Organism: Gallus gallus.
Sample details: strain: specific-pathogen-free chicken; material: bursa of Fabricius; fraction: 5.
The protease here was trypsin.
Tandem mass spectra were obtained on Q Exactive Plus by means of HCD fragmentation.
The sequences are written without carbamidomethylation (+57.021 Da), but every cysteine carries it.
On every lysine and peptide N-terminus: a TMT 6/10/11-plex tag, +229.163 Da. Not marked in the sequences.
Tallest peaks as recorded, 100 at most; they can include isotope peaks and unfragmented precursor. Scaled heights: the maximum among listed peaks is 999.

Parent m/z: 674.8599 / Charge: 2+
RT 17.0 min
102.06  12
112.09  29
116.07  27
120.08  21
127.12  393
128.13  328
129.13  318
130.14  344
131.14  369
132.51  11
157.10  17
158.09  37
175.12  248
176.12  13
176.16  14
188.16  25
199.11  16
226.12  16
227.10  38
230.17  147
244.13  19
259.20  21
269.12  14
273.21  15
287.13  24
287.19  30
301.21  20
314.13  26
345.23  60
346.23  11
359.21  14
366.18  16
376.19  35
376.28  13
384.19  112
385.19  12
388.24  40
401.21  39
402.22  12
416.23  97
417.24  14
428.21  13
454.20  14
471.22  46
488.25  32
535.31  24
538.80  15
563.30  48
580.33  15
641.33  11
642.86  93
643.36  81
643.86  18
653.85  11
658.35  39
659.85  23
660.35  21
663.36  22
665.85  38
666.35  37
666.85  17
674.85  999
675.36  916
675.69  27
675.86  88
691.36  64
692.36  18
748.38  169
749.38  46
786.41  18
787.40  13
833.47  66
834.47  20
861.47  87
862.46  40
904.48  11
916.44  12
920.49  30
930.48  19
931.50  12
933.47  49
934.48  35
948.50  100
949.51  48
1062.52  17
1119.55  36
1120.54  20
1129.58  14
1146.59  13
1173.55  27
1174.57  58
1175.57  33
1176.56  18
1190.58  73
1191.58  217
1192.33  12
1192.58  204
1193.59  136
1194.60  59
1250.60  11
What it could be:
#1 GEFQGISPER 99%
Formula: C56[13C]4H94N15[15N]O19
Calculated monoisotopic mass: 1347.6986 Da
Error: +4.9 ppm
Matched intensity: 76%
Neutral mass: 1347.705 Da
Fragment annotation: Imm-E at 102.06; Imm-R-NH3 at 112.09; Imm-F at 120.08; reporter at 127.12; reporter at 128.13; reporter at 129.13; reporter at 130.14; reporter at 131.14; y1-NH3 at 158.09; y1 at 175.12; y1 13C at 176.12; int(PE-CO) at 199.11; int(PE) at 227.10; tag ion at 230.17; a1 at 259.20; y2-NH3 at 287.13; b1 at 287.19; int(SPE) at 314.13; y3-NH3 at 384.19; y3-NH3 13C at 385.19; a2 at 388.24; y3 at 401.21; y3 13C at 402.22; b2 at 416.23; b2 13C at 417.24; y4-NH3 at 471.22; y4 at 488.25; a3 at 535.31; b3 at 563.30; y6 at 658.35; a4 at 663.36; parent-H2O²⁺ at 665.85; parent-H2O²⁺ 13C at 666.35; parent-H2O²⁺ 13C2 at 666.85; parent²⁺ at 674.85; parent²⁺ 13C at 675.36; parent²⁺ 13C2 at 675.86; b4 at 691.36; b4 13C at 692.36; b5 at 748.38; b5 13C at 749.38; y7 at 786.41; a6 at 833.47; b6 at 861.47; b7-H2O at 930.48; b7-H2O 13C at 931.50; y8 at 933.47; y8 13C at 934.48; b7 at 948.50; y9 at 1062.52